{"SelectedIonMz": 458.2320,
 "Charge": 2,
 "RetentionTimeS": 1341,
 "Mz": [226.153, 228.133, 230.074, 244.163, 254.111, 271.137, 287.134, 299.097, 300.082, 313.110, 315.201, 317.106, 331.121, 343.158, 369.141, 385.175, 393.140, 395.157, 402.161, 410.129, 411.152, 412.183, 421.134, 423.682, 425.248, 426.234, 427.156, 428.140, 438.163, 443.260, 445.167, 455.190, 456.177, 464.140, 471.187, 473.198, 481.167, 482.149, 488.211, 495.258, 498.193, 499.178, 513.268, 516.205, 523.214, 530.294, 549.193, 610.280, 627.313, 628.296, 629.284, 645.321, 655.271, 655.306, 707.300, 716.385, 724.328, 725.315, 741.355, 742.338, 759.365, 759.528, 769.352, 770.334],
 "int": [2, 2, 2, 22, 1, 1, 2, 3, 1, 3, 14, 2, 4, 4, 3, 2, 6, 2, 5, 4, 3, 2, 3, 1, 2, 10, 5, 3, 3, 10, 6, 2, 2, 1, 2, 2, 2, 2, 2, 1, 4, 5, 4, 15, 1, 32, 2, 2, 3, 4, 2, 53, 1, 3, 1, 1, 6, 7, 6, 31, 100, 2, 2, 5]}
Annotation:
244.163,y2+ +PK
315.201,y3+ +A
443.260,y4+ +Q
530.294,y5+ +S
645.321,y6+ +D
759.365,y7+ +N
271.137,b2+ +[Carbamyl]-LN
473.198,b4+ +DS
769.352,b7+ +QAP
226.153,y2-H2O+
425.248,y4-H2O+
426.234,y4-NH3+
513.268,y5-NH3+
627.313,y6-H2O+
628.296,y6-NH3+
741.355,y7-H2O+
742.338,y7-NH3+
254.111,b2-NH3+
369.141,b3-NH3+
455.190,b4-H2O+
456.177,b4-NH3+
655.271,b6-NH3+
287.134,internal SQA
331.121,internal DSQ
402.161,internal DSQA
445.167,internal NDSQ
Sequence: [Carbamyl]-LNDSQAPK
Chance of being right: 55%
Close rivals: something else 45%
Precursor neutral mass: 914.449 Da

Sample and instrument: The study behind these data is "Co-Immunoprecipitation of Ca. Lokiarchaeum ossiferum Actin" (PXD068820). The sample derives from Candidatus Lokiarchaeum ossiferum. Sample details: material: formaldehyde-crosslinked cell lysate; treatment: IgG beads (control); extract: immunoprecipitation, on-bead digest. The proteins had been digested by trypsin. Tandem mass spectra were obtained on timsTOF HT.